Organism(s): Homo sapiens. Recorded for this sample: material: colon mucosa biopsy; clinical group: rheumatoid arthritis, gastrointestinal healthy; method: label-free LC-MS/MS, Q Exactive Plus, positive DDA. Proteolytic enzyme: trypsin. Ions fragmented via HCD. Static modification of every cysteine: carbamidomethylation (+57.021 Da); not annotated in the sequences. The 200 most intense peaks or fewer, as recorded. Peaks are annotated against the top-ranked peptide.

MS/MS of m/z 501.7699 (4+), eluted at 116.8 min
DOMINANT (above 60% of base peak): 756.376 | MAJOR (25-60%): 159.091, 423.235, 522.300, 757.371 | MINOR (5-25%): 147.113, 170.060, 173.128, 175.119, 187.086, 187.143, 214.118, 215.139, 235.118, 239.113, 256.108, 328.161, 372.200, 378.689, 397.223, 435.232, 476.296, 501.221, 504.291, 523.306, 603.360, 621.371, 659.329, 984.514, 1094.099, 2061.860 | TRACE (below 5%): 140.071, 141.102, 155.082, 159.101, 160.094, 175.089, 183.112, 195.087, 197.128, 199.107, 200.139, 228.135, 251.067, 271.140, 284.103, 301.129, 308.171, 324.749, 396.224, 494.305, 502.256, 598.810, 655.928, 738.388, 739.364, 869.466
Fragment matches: 175.119 (y(1) +R), 435.232 (y(3) +PY), 659.329 (y(5) +HS), 756.376 (y(6) +P), 378.689 (y(6)(2+)), 869.466 (y(7) +I), 598.810 (y(11)(2+)), 239.113 (b(2) +HT), 423.235 (b(4) +IA), 522.300 (b(5) +V), 621.371 (b(6) +V), 504.291 (b(5)-H2O), 603.360 (b(6)-H2O), 494.305 (a(5)), 187.143 (internal-TI-CO), 197.128 (internal-TI-H2O), 200.139 (internal-NI-CO), 214.118 (internal-VN), 215.139 (internal-TI), 228.135 (internal-NI), 235.118 (internal-PH), 271.140 (internal-GVN), 301.129 (internal-WGG), 328.161 (internal-GGVN), 159.091 (imm. W), 160.094 (imm. W iso1), 523.306 (b(5) iso1)
Putative peptide: HTIAVVWGGVNIPHSPYR as its M+1 isotope (fairly high)
Calculated mass: 2002.0537 Da | Bond coverage: 10 of 17 | Protein: Filamin-B (FLNB, O75369) | Location: 716-733 | Species: Homo sapiens | Observed mass: 2003.050 Da (M+1 peak)